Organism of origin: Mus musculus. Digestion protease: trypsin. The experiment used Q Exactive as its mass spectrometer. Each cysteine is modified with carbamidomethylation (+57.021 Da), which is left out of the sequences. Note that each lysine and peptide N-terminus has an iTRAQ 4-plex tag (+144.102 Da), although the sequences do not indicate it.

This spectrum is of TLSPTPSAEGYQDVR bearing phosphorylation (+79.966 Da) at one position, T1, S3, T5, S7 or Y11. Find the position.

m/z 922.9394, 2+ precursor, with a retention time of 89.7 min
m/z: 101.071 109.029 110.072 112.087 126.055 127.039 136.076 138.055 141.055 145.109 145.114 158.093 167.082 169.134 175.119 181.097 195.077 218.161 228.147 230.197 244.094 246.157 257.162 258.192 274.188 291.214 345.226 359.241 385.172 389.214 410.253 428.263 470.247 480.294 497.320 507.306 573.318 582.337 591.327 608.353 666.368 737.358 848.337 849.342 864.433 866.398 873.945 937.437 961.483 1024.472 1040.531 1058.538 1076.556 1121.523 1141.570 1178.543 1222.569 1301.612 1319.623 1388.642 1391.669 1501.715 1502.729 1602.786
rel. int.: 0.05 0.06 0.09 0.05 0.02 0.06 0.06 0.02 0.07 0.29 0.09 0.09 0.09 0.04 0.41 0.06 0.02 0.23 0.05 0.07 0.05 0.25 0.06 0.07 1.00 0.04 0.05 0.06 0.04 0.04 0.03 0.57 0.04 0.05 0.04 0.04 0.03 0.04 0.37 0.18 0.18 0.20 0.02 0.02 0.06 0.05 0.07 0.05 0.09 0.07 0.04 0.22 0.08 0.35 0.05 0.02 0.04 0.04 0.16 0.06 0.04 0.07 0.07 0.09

There is a fit between b1 at 246.157 and b2 at 359.241 and S3, and none between b1 at 246.157 and b2 at 359.241 and T1. Ion evidence (y11 at 1222.569 and y12 at 1319.623) fits S3, not T5. Judged by y9 at 1024.472, y10 at 1121.523 and y12 at 1319.623, the fit is to S3 and not to S7. S3 bears the modification, and the peptide is TLS[Phospho]PTPSAEGYQDVR.

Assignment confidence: 90%
Fragment assignments: y1 175.12, y2 274.19, y3 389.21, y6 737.36, y7 866.40, y8 937.44, y9 1024.47, y10 1121.52, y11 1222.57, y12 1319.62, b1 246.16, b2 359.24, y1-NH3 158.09, y2-NH3 257.16, y12-H2O 1301.61, y13-H3PO4 1388.64, b3-H3PO4 428.26, a1 218.16, precursor-H3PO4++ 873.95, int QD 244.09, int PSAE 385.17, immonium Q 101.07, immonium R-NH3 112.09, immonium Y 136.08, whole tag 145.11